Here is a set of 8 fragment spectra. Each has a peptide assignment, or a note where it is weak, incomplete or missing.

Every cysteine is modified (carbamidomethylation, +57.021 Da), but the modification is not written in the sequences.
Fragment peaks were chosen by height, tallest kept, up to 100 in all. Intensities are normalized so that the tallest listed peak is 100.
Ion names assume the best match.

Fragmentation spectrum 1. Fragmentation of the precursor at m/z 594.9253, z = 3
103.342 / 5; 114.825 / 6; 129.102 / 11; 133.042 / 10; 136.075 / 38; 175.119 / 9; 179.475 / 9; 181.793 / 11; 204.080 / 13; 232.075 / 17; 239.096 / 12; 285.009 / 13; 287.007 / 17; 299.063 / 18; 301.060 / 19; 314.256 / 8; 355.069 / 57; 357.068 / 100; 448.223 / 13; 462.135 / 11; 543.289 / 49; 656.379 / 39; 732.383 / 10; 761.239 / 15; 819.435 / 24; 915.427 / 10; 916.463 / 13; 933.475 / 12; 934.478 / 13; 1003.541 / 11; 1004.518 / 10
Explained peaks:
m/z 129.102: y1-H2O
m/z 133.042: a1
m/z 136.075: immonium Y
m/z 204.080: a2
m/z 232.075: b2
m/z 462.135: b4
m/z 543.289: y5
m/z 656.379: y6
m/z 761.239: b7-H2O
m/z 819.435: y7
m/z 916.463: y8-NH3
m/z 933.475: y8
m/z 934.478: y8 M+1
m/z 1004.518: y9
Leading candidate: CADDSETANYISAHTK (90%)

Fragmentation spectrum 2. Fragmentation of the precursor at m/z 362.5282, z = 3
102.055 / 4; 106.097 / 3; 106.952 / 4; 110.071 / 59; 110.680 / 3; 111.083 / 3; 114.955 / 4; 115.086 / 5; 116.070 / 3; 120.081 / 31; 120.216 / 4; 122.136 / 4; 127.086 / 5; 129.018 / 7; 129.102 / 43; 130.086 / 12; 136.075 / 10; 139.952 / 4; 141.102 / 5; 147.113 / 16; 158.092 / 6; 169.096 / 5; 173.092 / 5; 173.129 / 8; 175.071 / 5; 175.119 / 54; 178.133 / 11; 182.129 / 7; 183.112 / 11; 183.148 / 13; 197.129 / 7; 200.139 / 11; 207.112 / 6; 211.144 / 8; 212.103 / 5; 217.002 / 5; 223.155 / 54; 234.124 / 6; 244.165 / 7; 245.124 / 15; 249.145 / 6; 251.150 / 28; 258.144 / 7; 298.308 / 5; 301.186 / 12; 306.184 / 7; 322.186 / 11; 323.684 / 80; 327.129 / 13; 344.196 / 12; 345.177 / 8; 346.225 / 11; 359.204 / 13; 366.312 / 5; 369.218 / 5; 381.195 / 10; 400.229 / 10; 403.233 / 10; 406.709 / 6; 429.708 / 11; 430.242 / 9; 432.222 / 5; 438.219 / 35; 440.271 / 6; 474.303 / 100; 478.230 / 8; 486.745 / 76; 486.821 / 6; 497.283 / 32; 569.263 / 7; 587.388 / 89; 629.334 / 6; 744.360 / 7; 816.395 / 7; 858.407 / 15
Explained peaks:
m/z 102.055: immonium E
m/z 158.092: y1-NH3
m/z 175.119: y1
m/z 183.148: a2
m/z 211.144: b2
m/z 323.684: y5^2
m/z 327.129: PND internal
m/z 381.195: y6^2
m/z 403.233: y3
m/z 429.708: y7-NH3^2
m/z 438.219: y7^2
m/z 478.230: y8-NH3^2
m/z 486.745: y8^2
m/z 629.334: y5-NH3
m/z 744.360: y6-NH3
m/z 858.407: y7-NH3
Leading candidate: LPNDSRVER (99%)

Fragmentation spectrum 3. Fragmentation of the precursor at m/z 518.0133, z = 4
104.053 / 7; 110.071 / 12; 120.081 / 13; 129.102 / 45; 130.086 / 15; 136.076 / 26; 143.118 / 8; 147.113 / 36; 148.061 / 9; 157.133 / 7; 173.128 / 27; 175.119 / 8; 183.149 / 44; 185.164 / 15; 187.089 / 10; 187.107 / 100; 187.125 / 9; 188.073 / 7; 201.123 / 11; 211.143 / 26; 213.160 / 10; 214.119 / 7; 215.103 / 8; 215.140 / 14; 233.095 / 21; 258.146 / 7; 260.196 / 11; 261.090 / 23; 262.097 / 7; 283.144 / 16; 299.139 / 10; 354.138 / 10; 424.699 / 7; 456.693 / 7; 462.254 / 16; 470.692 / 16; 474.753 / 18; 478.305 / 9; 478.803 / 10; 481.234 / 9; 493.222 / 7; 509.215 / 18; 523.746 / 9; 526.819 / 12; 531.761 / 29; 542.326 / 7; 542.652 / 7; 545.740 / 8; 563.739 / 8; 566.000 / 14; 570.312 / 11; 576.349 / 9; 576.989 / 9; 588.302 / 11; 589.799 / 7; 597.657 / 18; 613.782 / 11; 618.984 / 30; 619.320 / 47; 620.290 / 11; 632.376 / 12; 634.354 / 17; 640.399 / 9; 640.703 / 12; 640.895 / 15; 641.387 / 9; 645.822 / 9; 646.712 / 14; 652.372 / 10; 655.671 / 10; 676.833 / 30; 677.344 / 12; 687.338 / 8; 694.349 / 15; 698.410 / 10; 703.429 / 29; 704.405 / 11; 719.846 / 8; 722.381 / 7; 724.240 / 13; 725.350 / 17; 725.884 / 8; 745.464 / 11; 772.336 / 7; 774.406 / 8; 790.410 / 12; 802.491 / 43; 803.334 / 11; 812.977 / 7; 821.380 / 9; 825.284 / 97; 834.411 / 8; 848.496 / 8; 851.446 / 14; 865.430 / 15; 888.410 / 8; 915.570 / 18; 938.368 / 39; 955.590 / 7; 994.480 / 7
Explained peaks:
m/z 104.053: immonium M
m/z 110.071: immonium H
m/z 129.102: y1-H2O
m/z 130.086: y1-NH3
m/z 147.113: y1
m/z 187.107: a2
m/z 215.103: b2
m/z 260.196: y2
m/z 509.215: b9^2
m/z 526.819: y9^2
m/z 618.984: y16^3
m/z 619.320: y16^3 M+1
m/z 632.376: y5
m/z 652.372: y12^2
m/z 703.429: y6
m/z 725.884: y13^2
m/z 790.410: y14^2
m/z 802.491: y7
m/z 915.570: y8
Leading candidate: DVM[+15.9949]KEM[+15.9949]GGHHIVALCVLK (99%)

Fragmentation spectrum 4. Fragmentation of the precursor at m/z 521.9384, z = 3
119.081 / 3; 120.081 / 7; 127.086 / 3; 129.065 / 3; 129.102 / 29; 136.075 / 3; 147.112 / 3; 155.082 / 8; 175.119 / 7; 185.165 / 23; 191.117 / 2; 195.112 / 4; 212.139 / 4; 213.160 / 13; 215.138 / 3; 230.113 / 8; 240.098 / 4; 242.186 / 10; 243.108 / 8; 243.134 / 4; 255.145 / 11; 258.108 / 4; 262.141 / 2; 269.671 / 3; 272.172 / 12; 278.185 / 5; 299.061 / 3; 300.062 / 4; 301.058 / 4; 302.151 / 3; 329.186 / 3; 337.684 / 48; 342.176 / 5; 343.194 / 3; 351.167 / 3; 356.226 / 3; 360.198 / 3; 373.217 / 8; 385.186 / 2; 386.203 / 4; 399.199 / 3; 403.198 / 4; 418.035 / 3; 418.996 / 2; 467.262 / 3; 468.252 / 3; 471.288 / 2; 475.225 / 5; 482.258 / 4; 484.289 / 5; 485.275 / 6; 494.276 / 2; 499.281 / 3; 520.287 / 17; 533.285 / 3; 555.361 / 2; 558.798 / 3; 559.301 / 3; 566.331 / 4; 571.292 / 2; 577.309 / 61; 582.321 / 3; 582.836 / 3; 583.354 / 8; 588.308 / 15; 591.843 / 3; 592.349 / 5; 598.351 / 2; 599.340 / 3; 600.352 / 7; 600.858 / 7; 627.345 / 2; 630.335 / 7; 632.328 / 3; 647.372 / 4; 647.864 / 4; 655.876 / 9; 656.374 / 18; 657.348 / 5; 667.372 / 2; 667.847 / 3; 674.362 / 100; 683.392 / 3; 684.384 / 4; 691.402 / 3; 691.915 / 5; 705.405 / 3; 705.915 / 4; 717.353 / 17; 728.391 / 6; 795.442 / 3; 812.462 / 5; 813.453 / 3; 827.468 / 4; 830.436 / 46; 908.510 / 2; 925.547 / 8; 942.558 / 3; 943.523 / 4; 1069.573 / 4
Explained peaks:
m/z 120.081: immonium F
m/z 129.102: y1-H2O
m/z 147.112: y1
m/z 230.113: b2
m/z 485.275: y9-H2O^2
m/z 494.276: y9^2
m/z 558.798: y10^2
m/z 559.301: y10^2 M+1
m/z 632.328: y11^2
m/z 667.847: y12^2
Leading candidate: TQAFEADNLKGLEK (65%)

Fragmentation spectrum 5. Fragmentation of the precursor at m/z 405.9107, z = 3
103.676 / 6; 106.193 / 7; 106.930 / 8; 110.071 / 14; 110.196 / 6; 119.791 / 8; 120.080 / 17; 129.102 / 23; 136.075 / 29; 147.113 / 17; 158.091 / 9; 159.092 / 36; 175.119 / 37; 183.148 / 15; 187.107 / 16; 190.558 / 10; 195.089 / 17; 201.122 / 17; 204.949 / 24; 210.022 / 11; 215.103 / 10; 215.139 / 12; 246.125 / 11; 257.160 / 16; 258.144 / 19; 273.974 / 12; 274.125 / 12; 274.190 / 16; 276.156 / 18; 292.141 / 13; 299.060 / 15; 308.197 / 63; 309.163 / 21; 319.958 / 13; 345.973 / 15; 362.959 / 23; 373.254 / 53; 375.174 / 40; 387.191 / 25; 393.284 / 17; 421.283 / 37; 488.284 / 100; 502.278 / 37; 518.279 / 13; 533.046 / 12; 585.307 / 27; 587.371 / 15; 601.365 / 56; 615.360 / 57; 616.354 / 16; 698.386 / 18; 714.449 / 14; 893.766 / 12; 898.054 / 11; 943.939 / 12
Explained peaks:
m/z 110.071: immonium H
m/z 158.091: y1-NH3
m/z 175.119: y1
m/z 195.089: b2
m/z 257.160: y2-NH3
m/z 274.125: b3-H2O
m/z 274.190: y2
m/z 292.141: b3
m/z 308.197: PPL internal
m/z 373.254: y3
m/z 421.283: PPLL internal
m/z 488.284: y4
m/z 502.278: b5
m/z 587.371: a6
m/z 601.365: y5
m/z 615.360: b6
m/z 714.449: y6
Leading candidate: GHPPLLLDVVR (99%)

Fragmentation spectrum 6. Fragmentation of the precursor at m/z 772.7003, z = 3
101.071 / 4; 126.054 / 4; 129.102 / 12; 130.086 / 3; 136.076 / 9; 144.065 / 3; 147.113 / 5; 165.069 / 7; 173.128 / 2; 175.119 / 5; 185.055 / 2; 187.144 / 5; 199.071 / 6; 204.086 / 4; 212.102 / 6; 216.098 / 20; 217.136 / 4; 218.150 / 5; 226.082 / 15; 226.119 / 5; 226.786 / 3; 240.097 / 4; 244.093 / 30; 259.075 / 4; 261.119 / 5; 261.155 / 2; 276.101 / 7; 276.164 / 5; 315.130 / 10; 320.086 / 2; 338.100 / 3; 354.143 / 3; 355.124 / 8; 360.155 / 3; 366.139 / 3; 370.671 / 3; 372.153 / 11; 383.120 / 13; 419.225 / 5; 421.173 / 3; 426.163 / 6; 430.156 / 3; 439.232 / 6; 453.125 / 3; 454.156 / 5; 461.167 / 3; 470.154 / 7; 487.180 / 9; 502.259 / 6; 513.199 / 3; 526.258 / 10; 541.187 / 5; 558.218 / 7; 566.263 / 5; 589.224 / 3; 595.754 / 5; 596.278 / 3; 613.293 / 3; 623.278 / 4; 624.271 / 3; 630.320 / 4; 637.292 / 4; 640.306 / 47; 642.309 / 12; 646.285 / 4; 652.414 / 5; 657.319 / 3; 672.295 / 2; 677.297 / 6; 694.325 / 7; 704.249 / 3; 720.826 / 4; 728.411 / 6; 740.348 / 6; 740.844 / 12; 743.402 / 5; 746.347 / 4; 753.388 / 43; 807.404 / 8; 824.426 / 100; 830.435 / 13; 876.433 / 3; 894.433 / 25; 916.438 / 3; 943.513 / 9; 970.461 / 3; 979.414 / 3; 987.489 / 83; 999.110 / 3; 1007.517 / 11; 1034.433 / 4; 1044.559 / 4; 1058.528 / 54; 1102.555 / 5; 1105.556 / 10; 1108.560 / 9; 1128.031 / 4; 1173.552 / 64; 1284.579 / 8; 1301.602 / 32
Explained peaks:
m/z 101.071: immonium Q
m/z 129.102: y1-H2O
m/z 130.086: y1-NH3
m/z 147.113: y1
m/z 212.102: b2-CH4SO
m/z 259.075: b2-NH3
m/z 261.155: y2
m/z 276.101: b2
m/z 419.225: y4
m/z 502.259: y5-CH4SO
m/z 566.263: y5
m/z 595.754: b10-H2O^2
m/z 630.320: y6-CH4SO
m/z 646.285: b11-H2O^2
m/z 677.297: y6-NH3
m/z 694.325: y6
m/z 743.402: y7-CH4SO
m/z 746.347: b13-H2O^2
m/z 807.404: y7
m/z 830.435: y8-CH4SO
m/z 876.433: y8-H2O
m/z 894.433: y8
m/z 943.513: y9-CH4SO
m/z 970.461: y17^2
m/z 979.414: b8
m/z 1007.517: y9
m/z 1044.559: y10-CH4SO
m/z 1108.560: y10
Leading candidate: M[+15.9949]QTDKPFDQTTISLQM[+15.9949]GTNK (90%)

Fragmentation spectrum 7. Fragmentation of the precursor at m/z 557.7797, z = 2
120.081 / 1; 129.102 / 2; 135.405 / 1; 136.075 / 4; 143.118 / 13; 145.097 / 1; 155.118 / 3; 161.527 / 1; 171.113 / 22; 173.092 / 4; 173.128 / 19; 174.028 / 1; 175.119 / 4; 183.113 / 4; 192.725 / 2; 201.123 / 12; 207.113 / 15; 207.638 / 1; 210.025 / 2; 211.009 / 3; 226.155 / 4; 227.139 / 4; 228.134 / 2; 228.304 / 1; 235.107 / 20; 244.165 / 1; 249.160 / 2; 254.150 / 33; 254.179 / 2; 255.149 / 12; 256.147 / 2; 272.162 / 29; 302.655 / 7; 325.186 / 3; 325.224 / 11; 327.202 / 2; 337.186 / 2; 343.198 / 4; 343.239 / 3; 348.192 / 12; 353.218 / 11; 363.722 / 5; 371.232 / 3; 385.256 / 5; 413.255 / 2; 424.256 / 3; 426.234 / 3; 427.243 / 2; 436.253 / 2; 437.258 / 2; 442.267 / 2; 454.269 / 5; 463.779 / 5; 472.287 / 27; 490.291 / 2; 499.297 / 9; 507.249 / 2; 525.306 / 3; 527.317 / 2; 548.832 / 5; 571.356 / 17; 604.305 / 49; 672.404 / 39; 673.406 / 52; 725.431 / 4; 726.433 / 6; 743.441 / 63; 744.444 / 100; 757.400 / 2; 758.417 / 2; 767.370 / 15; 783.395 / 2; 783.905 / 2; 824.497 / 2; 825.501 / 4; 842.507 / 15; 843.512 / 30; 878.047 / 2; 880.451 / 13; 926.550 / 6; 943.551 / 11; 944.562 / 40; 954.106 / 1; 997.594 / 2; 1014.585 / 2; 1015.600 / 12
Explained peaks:
m/z 120.081: immonium F
m/z 136.075: immonium Y
m/z 175.119: y1
m/z 207.113: a2
m/z 235.107: b2
m/z 302.655: y6^2
m/z 348.192: b3
m/z 507.249: y5
m/z 604.305: y6
m/z 767.370: y7
m/z 880.451: y8
Leading candidate: SFLYPGSSTR (99%)

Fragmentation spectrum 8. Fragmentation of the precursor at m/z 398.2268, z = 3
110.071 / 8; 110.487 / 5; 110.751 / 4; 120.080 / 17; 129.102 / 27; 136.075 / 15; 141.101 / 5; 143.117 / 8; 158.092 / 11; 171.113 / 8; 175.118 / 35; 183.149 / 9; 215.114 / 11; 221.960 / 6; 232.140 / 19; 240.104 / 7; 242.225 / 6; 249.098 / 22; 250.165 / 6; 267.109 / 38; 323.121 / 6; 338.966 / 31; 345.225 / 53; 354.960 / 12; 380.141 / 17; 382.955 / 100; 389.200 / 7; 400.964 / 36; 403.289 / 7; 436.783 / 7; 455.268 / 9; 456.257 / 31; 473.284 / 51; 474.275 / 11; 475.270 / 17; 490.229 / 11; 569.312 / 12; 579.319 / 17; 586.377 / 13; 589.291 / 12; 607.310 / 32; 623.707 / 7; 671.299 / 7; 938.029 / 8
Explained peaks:
m/z 136.075: immonium Y
m/z 158.092: y1-NH3
m/z 175.118: y1
m/z 215.114: y2-NH3
m/z 232.140: y2
m/z 345.225: y3
m/z 456.257: y4-NH3
m/z 473.284: y4
m/z 490.229: b4-H2O
m/z 589.291: b5-H2O
m/z 607.310: b5
Leading candidate: KYESVLQLGR (99%)

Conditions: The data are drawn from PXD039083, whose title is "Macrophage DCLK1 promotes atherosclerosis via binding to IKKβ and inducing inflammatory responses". Derived from Homo sapiens. The study asks how macrophage DCLK1 promotes atherosclerosis. Proteins binding DCLK1 were identified by anti-Flag co-immunoprecipitation from 293T cells transfected with Flag-DCLK1, with IgG as negative control, followed by LC-MS/MS. Conditions of this sample: strain: HEK293T; material: cell lysate immunoprecipitate; genotype: Flag-DCLK1 overexpression; extract: co-immunoprecipitation. Proteolysis was carried out with trypsin. The instrument in this experiment was Q Exactive Plus; ions were fragmented by HCD.